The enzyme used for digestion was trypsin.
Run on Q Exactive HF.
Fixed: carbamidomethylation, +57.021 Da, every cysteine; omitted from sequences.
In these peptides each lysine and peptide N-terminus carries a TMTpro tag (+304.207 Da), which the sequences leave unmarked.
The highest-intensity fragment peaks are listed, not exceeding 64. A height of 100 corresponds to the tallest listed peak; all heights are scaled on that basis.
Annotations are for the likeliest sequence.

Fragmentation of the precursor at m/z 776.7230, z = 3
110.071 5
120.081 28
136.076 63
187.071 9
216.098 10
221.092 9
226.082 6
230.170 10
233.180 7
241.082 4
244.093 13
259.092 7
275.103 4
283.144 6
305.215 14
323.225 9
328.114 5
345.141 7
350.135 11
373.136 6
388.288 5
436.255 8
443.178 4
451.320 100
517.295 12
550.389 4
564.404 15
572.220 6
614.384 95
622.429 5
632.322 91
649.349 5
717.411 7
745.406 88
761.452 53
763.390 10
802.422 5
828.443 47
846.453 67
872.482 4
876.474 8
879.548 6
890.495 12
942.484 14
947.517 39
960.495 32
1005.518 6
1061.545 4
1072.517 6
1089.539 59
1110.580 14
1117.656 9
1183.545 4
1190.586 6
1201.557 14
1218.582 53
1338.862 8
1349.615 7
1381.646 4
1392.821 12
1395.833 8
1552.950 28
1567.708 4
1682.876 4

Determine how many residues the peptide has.
The peptide is 14 residues long.

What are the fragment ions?
120.081 is Imm-F; 136.076 is Imm-Y; 187.071 is int. GE; 216.098 is int. TN; 221.092 is int. YG; 226.082 is int. NE-H2O; 241.082 is int. EE-H2O; 244.093 is int. NE; 259.092 is int. EE; 305.215 is intact tag; 345.141 is int. TNE; 350.135 is int. EYG; 373.136 is int. NEE; 451.320 is y1; 517.295 is b2; 614.384 is y2; 632.322 is b3; 717.411 is a4; 745.406 is b4; 761.452 is y3; 828.443 is b5-H2O; 846.453 is b5; 872.482 is y4-H2O; 890.495 is y4; 942.484 is b6-H2O; 947.517 is y5; 960.495 is b6; 1061.545 is a7; 1072.517 is b7-NH3; 1089.539 is b7; 1110.580 is y6; 1190.586 is a8; 1201.557 is b8-NH3; 1218.582 is b8; 1381.646 is b9; 1567.708 is b11

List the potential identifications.
1. PDDITNEEYGEFYK 99%

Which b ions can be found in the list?
b2, b3, b4, b5, b6, b7, b8, b9 and b11.

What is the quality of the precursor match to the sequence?
Calculation gives m/z 776.7224, hence an error of +0.7 ppm.